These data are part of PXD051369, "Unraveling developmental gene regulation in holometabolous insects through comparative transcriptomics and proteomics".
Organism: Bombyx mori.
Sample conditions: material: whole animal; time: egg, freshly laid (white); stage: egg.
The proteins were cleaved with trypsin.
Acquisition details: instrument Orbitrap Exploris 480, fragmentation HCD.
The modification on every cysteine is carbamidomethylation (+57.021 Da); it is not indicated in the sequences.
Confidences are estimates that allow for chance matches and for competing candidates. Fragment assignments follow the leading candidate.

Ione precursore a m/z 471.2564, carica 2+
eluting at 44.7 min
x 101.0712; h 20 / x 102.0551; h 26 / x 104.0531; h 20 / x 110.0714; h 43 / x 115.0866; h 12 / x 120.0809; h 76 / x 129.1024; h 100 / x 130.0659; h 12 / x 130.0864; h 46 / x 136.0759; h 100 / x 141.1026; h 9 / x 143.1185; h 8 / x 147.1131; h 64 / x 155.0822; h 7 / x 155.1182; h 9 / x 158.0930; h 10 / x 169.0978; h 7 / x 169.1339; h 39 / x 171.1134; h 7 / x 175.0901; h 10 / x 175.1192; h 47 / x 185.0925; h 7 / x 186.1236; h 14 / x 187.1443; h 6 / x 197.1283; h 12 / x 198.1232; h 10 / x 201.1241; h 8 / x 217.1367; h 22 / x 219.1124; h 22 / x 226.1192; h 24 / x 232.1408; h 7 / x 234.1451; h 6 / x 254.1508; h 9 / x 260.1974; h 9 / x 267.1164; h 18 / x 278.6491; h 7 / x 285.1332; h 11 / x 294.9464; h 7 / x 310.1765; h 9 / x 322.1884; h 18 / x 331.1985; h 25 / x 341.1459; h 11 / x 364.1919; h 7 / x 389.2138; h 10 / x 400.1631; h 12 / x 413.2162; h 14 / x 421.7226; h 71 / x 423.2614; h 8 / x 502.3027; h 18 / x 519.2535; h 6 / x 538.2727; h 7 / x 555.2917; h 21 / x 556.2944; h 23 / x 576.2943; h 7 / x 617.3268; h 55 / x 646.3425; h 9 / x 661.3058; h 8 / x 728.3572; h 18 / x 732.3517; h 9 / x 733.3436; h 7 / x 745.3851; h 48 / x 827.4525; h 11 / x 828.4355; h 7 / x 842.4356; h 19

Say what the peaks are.
175.12 y1
389.21 y3
502.30 y4
617.33 y5
745.39 y6
842.44 y7
421.72 y7 2+
197.13 b2
158.09 y1-NH3
728.36 y6-NH3
364.19 y6-H2O 2+
169.13 a2
341.15 PQD internal
101.07 Q immonium

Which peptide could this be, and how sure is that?
1) VPQDIVDR (confidence 99%)